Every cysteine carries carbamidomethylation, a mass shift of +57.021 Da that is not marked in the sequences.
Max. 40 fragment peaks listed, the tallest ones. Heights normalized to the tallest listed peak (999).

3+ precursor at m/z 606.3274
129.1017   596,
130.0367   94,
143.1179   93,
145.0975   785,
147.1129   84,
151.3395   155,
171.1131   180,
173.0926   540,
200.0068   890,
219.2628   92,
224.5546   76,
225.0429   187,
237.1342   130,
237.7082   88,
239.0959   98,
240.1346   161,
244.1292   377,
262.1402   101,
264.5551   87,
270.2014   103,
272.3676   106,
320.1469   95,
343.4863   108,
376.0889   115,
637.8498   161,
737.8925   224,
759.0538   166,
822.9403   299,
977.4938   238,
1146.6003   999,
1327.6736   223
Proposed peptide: TAAVAEKPVKDTDKTDK 90%
Mods: none; Elemental formula: C77H133N21O29; Precursor mass error: +1.4 ppm; Matched intensity: 58%; Backbone bonds with an ion: 7 of 16; Protein: Protein RecA (recA, A0A0B7H0C5); Residues the ladder does not order: T1-A2, A5-E6, P8-T15
Peaks accounted for: y1-H2O 129.1017; internal-AV-CO 143.1179; a2 145.0975; y1 147.1129; internal-AV 171.1131; b2 173.0926; b3 244.1292; y2 262.1402; y11 2+ 637.8498; y13 2+ 737.8925; y15 2+ 822.9403; y10 1146.6003

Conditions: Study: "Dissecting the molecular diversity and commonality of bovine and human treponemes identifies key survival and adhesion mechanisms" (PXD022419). The sample: organism: Treponema phagedenis; material: cell pellet. Proteins were cut into peptides with trypsin. The instrument in this experiment was Q Exactive.